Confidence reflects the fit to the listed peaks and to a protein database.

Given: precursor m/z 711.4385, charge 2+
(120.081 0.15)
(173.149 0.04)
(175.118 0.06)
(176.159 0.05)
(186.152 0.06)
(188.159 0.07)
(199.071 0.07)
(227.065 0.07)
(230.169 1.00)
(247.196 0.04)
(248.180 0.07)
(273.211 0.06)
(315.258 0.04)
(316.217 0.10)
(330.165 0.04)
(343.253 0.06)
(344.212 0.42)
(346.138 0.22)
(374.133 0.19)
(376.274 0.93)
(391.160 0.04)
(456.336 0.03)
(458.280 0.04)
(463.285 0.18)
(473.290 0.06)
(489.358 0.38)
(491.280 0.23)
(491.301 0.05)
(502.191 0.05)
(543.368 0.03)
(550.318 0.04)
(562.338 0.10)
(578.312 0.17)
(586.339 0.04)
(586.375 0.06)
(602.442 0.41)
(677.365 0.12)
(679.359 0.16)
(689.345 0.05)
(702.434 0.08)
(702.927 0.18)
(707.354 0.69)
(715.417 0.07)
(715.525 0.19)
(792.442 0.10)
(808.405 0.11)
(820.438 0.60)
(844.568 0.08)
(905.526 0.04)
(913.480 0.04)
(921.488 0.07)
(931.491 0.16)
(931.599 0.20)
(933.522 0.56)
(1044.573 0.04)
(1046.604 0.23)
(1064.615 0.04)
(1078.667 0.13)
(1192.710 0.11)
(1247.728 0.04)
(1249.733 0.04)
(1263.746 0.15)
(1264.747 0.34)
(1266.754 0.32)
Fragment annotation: 376.274 y1 +K(+229.16); 489.358 y2 +I; 602.442 y3 +L; 715.525 y4 +I; 844.568 y5 +E; 931.599 y6 +S; 1078.667 y7 +F; 344.212 b1 +(+229.16)-N; 491.280 b2 +F; 578.312 b3 +S; 707.354 b4 +E; 820.438 b5 +I; 933.522 b6 +L; 1046.604 b7 +I; 689.345 b4-H2O; 316.217 a1; 463.285 a2; 550.318 a3; 679.359 a4; 792.442 a5; 905.526 a6; 702.434 precursor-H2O++; 702.927 precursor-NH3++; 330.165 int SEI; 120.081 imm F; 230.169 intact tag
First choice: (+229.16)-NFSEILIK(+229.16) [0.99]
Error: -5.0 ppm; Intensity explained: 69%; Backbone bonds with an ion: 7 of 7; Protein match: Dystrophin, isoforms A/C/F/G/H (Dys, Q9VDW6); Protein positions: 1009-1016; Protein's organism: Drosophila melanogaster; Precursor neutral mass: 1420.862 Da

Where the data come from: Origin (species): Drosophila melanogaster. The sample: run type: fraction series; strain: w1118; material: thorax (skeletal muscle), male; mixed conditions: age 1 week and 8 weeks; fraction: 5. Enzyme: trypsin. The spectra come from Orbitrap Fusion, and fragmentation was by HCD.